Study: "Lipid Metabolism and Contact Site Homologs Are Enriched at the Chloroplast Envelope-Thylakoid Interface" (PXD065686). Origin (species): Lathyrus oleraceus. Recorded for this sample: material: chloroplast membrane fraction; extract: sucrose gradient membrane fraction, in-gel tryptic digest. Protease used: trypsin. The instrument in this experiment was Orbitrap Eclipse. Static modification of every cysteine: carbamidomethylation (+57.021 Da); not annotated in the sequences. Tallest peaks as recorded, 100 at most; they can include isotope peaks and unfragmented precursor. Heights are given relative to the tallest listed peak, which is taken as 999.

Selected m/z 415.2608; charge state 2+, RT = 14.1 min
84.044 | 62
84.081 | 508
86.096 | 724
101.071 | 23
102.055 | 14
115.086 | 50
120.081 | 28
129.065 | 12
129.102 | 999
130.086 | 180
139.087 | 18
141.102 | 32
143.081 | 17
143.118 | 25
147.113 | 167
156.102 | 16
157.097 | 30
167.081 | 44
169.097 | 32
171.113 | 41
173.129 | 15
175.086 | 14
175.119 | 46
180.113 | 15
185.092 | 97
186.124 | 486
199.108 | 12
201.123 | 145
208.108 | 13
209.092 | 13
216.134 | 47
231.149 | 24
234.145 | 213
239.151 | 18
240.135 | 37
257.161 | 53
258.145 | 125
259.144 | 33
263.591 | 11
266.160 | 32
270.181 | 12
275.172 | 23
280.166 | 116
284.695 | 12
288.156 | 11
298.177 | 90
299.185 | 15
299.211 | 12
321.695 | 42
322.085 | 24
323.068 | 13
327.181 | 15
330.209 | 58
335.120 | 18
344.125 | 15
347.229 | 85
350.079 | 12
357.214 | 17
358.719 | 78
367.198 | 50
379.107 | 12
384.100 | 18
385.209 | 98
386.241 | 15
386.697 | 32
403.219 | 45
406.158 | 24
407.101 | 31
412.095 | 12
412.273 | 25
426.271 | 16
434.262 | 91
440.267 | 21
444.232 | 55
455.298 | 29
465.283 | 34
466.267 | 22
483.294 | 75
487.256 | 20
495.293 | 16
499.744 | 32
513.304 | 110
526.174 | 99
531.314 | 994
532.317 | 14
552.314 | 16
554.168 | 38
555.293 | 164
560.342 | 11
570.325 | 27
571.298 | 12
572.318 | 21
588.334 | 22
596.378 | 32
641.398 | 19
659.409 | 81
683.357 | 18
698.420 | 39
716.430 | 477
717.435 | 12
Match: IGKPSISK - 0.50 or IGKPSLSK - 0.50
Observed mass: 828.507 Da
Interpreted peaks under the best match: imm(K-NH3) at 84.081, imm(L/I) at 86.096, y1-H2O at 129.102, y1-NH3 at 130.086, a2 at 143.118, y1 at 147.113, internal PS-CO at 157.097, internal PS-H2O at 167.081, b2 at 171.113, internal SI-CO at 173.129, internal PS at 185.092, internal GK at 186.124, internal SI at 201.123, y2-H2O at 216.134, y2 at 234.145, y5 2+ at 266.160, internal PSI-H2O at 280.166, internal SIS at 288.156, internal PSI at 298.177, b3 at 299.211, y6-NH3 2+ at 321.695, y6 2+ at 330.209, y3 at 347.229, y7 2+ at 358.719, internal PSIS at 385.209, internal KPSI at 426.271, y4 at 434.262, a5 at 455.298, b5-H2O at 465.283, b5-NH3 at 466.267, b5 at 483.294, y5-H2O at 513.304, y5 at 531.314, y5 iso1 at 532.317, b6 at 596.378, y6-H2O at 641.398, y6 at 659.409, y7-H2O at 698.420, y7 at 716.430, y7 iso1 at 717.435